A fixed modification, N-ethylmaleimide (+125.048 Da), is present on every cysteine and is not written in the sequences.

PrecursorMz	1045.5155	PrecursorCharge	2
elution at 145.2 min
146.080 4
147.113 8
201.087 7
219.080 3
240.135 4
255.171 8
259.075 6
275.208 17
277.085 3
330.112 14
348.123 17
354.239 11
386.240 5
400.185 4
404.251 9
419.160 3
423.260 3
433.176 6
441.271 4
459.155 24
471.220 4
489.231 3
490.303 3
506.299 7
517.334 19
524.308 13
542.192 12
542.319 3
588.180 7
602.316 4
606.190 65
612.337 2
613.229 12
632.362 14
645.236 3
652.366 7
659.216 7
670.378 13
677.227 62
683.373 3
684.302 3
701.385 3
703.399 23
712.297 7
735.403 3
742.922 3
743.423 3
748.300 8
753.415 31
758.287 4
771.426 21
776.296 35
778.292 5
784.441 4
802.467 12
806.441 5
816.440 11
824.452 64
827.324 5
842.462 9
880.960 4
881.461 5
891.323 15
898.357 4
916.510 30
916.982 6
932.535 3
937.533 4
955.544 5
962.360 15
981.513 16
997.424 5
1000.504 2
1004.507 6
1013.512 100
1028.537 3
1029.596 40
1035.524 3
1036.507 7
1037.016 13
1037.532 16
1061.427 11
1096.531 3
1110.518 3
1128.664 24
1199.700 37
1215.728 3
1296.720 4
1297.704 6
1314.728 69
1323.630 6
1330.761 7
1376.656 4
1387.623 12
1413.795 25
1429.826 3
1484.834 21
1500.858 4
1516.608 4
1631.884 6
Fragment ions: 147.113 -> y1 | 275.208 -> y2 | 404.251 -> y3 | 517.334 -> y4 | 632.362 -> y5 | 703.399 -> y6 | 802.467 -> y7 | 916.510 -> y8 | 1029.596 -> y9 | 1128.664 -> y10 | 1199.700 -> y11 | 1314.728 -> y12 | 1413.795 -> y13 | 1484.834 -> y14 | 742.922 -> y14++ | 816.440 -> y15++ | 880.960 -> y16++ | 259.075 -> b2 | 330.112 -> b3 | 459.155 -> b4 | 606.190 -> b5 | 677.227 -> b6 | 776.296 -> b7 | 891.323 -> b8 | 962.360 -> b9 | 1061.427 -> b10 | 1387.623 -> b13 | 386.240 -> y3-H2O | 506.299 -> y9-H2O++ | 1296.720 -> y12-H2O | 1297.704 -> y12-NH3 | 784.441 -> y15-CH4SO++ | 542.192 -> b5-CH4SO | 588.180 -> b5-H2O | 613.229 -> b6-CH4SO | 659.216 -> b6-H2O | 712.297 -> b7-CH4SO | 758.287 -> b7-H2O | 827.324 -> b8-CH4SO | 898.357 -> b9-CH4SO | 997.424 -> b10-CH4SO | 1110.518 -> b11-CH4SO | 1323.630 -> b13-CH4SO | 748.300 -> a7 | 1013.512 -> precursor-CH4SO++ | 1036.507 -> precursor-H2O++ | 201.087 -> int AE | 219.080 -> int M(+15.99)A | 277.085 -> int EM(+15.99) | 348.123 -> int M(+15.99)AE | 400.185 -> int NVAD | 419.160 -> int AEM(+15.99)A | 433.176 -> int M(+15.99)AVD | 743.423 -> y14++ isotope | 881.461 -> y16++ isotope | 1037.016 -> precursor-H2O++ isotope
Candidates:
- (-17.03)-QM(+15.99)AEM(+15.99)AVDAVLNVADIEKK	0.99
Molecular formula: C88H148N22O32S2; Precursor mass error: +4.4 ppm; Intensity explained: 73%; Cleavages seen: 17 of 18; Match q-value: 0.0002; Residues whose order the peaks leave open: Q1-M2

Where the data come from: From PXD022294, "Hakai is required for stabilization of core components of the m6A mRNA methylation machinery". Sample: Drosophila melanogaster. The sample: strain: S2R+; material: cells; silac mix: Hakai knockdown (heavy) vs lacZ control knockdown (light), forward. Digestion enzyme: trypsin. How were the spectra acquired? On Q Exactive Plus, using HCD.